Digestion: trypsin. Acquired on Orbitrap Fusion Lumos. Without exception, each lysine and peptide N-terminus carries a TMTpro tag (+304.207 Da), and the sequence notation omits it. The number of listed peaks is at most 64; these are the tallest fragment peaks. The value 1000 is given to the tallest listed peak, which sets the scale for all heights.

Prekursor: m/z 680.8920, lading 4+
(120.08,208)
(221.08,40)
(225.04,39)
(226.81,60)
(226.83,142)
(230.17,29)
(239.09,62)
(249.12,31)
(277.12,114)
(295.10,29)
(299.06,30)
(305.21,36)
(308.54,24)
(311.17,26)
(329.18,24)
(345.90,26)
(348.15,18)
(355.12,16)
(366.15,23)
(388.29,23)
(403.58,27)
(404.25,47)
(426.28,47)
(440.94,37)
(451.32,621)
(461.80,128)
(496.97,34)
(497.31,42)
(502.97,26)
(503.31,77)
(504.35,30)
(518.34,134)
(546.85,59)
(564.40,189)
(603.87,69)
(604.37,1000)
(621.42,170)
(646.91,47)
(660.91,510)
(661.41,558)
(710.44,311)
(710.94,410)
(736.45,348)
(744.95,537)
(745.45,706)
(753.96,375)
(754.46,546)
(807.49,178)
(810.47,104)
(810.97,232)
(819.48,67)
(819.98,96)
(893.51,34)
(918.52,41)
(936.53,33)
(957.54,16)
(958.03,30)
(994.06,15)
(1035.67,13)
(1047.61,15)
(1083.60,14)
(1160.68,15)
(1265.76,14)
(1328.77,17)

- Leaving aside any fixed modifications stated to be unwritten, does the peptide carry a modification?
  Yes, it has deamidation on N14.

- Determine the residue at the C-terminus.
  Residue: lysine (K).

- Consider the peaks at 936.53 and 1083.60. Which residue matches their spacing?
  The distance between the peaks is 147.07, which fits the residue mass of phenylalanine (F), 147.07.

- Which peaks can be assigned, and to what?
  451.32: y1
564.40: y2
621.42: y3
736.45: y4
807.49: y5
404.25: y5 2+
936.53: y6
1083.60: y7
426.28: b2 2+
461.80: b3 2+
1035.67: b4
518.34: b4 2+
546.85: b5 2+
604.37: b6 2+
660.91: b7 2+
710.44: b8 2+
753.96: b9 2+
819.48: b10 2+
957.54: b12 2+
918.52: y6-H2O
744.95: b9-H2O 2+
810.47: b10-H2O 2+
249.12: internal-FE-CO
277.12: internal-FE
348.15: internal-FEA
366.15: internal-SMF
120.08: immonium F
305.21: cleaved tag
661.41: b7 2+ M+1
710.94: b8 2+ M+1
745.45: b9-H2O 2+ M+1
754.46: b9 2+ M+1
819.98: b10 2+ M+1
958.03: b12 2+ M+1

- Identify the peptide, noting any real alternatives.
  KNAIGDIVSMFEAN(deam)GLK, probability 99%

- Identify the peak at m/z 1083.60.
  Peak at m/z 1083.60, assigned y7: the last 7 residues (FEANGLK), charge 1+.

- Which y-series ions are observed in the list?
  y1, y2, y3, y4, y5, y6 and y7.

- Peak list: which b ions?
  b2, b3, b4, b5, b6, b7, b8, b9, b10 and b12.